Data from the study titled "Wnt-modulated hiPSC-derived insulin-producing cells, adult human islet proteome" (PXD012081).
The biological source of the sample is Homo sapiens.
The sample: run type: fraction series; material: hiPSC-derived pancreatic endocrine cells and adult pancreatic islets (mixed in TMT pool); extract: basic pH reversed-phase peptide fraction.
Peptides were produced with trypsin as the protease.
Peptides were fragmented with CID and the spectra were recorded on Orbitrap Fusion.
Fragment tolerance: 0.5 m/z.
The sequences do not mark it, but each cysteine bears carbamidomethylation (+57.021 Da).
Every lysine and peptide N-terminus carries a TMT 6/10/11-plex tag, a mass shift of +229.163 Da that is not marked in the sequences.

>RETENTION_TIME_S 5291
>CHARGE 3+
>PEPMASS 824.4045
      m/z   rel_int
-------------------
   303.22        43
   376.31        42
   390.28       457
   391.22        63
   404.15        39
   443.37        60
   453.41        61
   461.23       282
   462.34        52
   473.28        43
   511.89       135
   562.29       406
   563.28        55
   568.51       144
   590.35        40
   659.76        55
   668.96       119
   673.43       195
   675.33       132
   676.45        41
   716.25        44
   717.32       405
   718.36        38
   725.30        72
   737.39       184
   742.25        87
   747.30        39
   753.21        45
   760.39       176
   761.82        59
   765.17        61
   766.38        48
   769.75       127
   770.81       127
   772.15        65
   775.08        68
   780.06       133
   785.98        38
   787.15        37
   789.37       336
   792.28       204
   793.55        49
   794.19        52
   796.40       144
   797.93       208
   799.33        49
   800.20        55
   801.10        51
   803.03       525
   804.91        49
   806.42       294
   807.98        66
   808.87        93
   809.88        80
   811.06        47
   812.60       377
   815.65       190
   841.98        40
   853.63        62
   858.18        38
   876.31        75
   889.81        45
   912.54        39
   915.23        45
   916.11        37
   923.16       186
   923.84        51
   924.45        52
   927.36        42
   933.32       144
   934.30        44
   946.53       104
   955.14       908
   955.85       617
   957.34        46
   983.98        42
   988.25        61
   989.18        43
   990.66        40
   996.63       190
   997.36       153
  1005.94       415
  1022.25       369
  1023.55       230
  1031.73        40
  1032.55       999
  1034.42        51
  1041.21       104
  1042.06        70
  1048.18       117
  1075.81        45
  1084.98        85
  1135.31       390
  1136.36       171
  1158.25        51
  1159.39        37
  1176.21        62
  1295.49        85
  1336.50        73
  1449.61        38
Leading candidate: AGDTVSYVICQDGSNLTASQR - confident, 99%
Elemental formula: C99[13C]4H168N29[15N]O38S | Precursor error: -1.8 ppm | Share of listed intensity explained: 44% | Backbone bonds with an ion: 15 of 20 | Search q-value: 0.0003 | Species: Homo sapiens | Precursor neutral mass: 2470.192 Da
Peaks accounted for: y2 303.22 | y3 390.28 | y3 iso1 391.22 | y4 461.23 | y4 iso1 462.34 | b3 473.28 | b8^2 511.89 | y5 562.29 | y5 iso1 563.28 | b9^2 568.51 | y12^2 668.96 | b5 673.43 | y6 675.33 | y6 iso1 676.45 | y13^2 725.30 | b6-H2O 742.25 | b6 760.39 | b12^2 769.75 | y14^2 775.08 | y7 789.37 | b14^2 841.98 | y8 876.31 | y9 933.32 | y9 iso1 934.30 | b16-H2O^2 946.53 | b16^2 955.14 | b17^2 1005.94 | b18-H2O^2 1032.55 | b19^2 1084.98 | b10 1295.49 | y12 1336.50 | y13 1449.61